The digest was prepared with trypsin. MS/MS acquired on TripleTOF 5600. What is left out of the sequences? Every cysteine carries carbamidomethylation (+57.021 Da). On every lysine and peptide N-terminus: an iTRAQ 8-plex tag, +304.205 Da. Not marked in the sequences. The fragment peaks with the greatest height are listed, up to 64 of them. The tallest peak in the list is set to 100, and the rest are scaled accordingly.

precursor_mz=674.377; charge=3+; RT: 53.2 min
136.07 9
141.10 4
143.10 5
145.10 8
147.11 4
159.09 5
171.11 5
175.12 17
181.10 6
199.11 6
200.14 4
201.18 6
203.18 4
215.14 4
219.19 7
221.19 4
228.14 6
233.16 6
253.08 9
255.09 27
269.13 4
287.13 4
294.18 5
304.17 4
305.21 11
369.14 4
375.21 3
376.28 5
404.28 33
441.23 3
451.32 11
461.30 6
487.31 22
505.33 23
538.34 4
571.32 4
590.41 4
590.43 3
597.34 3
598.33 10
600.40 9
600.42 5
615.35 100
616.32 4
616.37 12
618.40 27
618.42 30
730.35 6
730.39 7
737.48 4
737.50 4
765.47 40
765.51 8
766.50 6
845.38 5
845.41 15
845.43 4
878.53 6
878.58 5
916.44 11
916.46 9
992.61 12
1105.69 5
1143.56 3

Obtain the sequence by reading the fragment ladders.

The precursor at m/z 674.377, charge 3+, has a neutral mass of 2020.109 Da.

With water plus a proton (19.018) as the starting point, the y ladder from the C-terminus reads:
y1 175.12: +156.10 = R
y2 304.17: +129.05 = E
y(n) 615.35: +311.18 = a stretch of undetermined residues
y(n) 845.41: +230.06 = maybe D + D
y(n) 916.44: +71.03 = A
y(n) 1143.56: +227.12 = a gap (could be A + R, or L/I + N, or Q + V, in either order)
MH+ - last y ion: 877.56 = a stretch of undetermined residues

Take a proton (1.007) as the start and read the b series from the N-terminus:
b1 404.28: +403.27 = V with the terminal +304.21
b2 505.33: +101.05 = T
b3 618.42: +113.09 = L/I
b4 765.47: +147.05 = F
b6 992.61: +227.14 = a gap (could be A + R, or L/I + N, or Q + V, in either order)
b7 1105.69: +113.08 = L/I

Across the two ladders, b 765.47 to the complement of y 1143.56: 113.09 = L/I
Across the two ladders, b 992.61 to the complement of y 1143.56: 114.05 = N

That gives VTLFLNLA<230.06><311.18>ER; these steps do not settle the rest. Read L as L or I.

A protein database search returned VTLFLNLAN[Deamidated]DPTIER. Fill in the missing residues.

Gap 230.06 -> N[Deamidated]D (230.054)
Gap 311.18 -> PTI (311.185)
Its calculated mass is 2020.115 Da, and the precursor gives 2020.109.

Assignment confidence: fairly high
Annotated peaks: 175.12: y1; 304.17: y2; 615.35: y5; 845.41: y7; 916.44: y8; 1143.56: y10; 404.28: b1; 505.33: b2; 618.42: b3; 765.47: b4; 878.58: b5; 992.61: b6; 1105.69: b7; 287.13: y2-NH3; 597.34: y5-H2O; 598.33: y5-NH3; 487.31: b2-H2O; 600.40: b3-H2O; 376.28: a1; 590.41: a3; 737.48: a4; 171.11: PT-CO internal; 181.10: PT-H2O internal; 199.11: PT internal; 200.14: LN-CO internal; 215.14: TL internal; 228.14: LN internal; 305.21: cleaved tag